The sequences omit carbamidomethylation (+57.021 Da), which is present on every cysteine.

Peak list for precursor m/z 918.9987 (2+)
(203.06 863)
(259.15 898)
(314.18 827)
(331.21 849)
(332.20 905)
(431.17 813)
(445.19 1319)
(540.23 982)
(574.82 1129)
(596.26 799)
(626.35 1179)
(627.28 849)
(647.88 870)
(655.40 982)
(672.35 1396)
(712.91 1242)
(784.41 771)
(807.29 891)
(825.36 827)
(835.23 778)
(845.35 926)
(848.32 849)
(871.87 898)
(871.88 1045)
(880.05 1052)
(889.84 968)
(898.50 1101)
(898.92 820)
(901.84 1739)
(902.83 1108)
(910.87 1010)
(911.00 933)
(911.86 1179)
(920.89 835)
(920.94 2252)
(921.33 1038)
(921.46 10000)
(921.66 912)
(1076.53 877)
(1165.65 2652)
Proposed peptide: LVSDEKPGIGGEPLLGQK
Assignment confidence: 45%
Neutral mass: 1835.983 Da
Annotated peaks: 332.20 y3+, 574.82 y12-NH3++, 672.35 b6+, 898.50 y9+, 1165.65 y12+

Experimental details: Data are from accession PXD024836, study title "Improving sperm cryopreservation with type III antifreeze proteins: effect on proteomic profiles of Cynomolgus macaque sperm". Digestion protease: trypsin. Spectra were acquired on timsTOF Pro.